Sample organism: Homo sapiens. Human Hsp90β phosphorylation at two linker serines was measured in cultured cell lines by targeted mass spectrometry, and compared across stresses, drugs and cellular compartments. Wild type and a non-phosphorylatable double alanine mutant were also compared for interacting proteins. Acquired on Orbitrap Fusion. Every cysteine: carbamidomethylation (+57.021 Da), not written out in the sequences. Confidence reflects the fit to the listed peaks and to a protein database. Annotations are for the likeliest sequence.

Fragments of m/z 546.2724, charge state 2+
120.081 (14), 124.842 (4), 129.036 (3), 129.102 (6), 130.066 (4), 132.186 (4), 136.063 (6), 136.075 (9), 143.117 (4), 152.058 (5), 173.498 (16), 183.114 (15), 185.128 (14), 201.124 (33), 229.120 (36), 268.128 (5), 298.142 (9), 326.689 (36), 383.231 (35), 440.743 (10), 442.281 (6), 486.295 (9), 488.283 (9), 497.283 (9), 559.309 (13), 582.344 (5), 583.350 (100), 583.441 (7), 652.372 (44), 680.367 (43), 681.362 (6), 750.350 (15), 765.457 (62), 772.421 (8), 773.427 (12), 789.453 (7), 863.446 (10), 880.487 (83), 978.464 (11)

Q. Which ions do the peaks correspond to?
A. 185.128: y1+ | 486.295: y4+ | 583.350: y5+ | 750.350: y6+ | 978.464: y8+ | 229.120: b2+ | 652.372: y6-H3PO4+ | 326.689: y6-H3PO4++ | 765.457: y7-H3PO4+ | 383.231: y7-H3PO4++ | 880.487: y8-H3PO4+ | 440.743: y8-H3PO4++ | 201.124: a2+

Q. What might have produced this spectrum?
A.
#1 IDIS[Phospho]PSTLR[Label:13C(6)15N(4)]	firm

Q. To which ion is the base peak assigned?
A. That peak, m/z 583.350, is y5+: the last 5 residues (PSTLR), charge 1+.